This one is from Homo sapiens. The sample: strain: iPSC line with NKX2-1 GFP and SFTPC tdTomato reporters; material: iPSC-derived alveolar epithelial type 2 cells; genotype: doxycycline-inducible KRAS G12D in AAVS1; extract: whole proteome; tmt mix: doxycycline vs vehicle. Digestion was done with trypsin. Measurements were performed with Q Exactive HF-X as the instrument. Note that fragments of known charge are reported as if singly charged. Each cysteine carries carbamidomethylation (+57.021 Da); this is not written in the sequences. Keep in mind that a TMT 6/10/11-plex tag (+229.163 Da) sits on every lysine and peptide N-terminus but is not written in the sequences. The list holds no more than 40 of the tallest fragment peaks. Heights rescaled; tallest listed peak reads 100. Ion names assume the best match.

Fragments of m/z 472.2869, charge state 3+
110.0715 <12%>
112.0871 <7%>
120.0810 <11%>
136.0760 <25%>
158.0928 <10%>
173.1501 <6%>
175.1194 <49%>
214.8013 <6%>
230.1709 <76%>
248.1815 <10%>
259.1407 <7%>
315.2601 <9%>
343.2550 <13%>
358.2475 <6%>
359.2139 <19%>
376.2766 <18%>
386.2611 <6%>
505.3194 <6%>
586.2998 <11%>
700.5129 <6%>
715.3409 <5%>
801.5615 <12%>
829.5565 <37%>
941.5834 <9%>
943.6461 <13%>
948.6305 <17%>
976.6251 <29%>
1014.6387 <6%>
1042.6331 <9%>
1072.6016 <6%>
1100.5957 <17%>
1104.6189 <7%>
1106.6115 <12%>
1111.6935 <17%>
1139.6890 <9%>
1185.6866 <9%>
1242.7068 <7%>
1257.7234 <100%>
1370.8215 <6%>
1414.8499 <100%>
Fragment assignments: 175.1194 [y1], 586.2998 [y4], 715.3409 [y5], 1072.6016 [y6], 343.2550 [b1], 700.5129 [b2], 829.5565 [b3], 976.6251 [b4], 1139.6890 [b5], 158.0928 [y1-17], 259.1407 [y2-17], 315.2601 [a1], 801.5615 [a3], 948.6305 [a4], 1111.6935 [a5], 1414.8499 [parent], 112.0871 [immonium R-17], 120.0810 [immonium F], 136.0760 [immonium Y], 230.1709 [cleaved tag]
Call: LKEFYTR
Certainty: confident, 99%
Alternative assignments: n/a
Molecular formula: C61[13C]8H109N13[15N]2O16; Theoretical neutral mass: 1413.8386 Da; Error: +0.2 ppm; Matched intensity: 62%; Protein: Microtubule-associated tumor suppressor 1 (MTUS1, Q9ULD2); Location: 1007-1013; Organism: Homo sapiens